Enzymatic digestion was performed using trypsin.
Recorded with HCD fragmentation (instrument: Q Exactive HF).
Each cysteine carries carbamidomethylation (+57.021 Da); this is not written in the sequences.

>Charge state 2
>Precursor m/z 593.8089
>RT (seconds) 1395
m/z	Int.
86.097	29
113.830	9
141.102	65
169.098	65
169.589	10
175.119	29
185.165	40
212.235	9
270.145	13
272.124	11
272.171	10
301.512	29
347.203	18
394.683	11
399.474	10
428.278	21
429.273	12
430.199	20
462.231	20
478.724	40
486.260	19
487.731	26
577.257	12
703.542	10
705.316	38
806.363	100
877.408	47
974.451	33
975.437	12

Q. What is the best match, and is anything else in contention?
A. LVPATGADDTAR, 0.99

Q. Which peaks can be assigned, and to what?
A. 86.097 = imm L/I, 141.102 = internal-PA-CO, 169.098 = internal-PA, 175.119 = y1, 185.165 = a2, 270.145 = internal-PAT, 347.203 = y3, 394.683 = y8-H2O++, 430.199 = y9-H2O++, 462.231 = y4, 478.724 = y10-H2O++, 487.731 = y10++, 577.257 = y5, 705.316 = y7, 806.363 = y8, 877.408 = y9, 974.451 = y10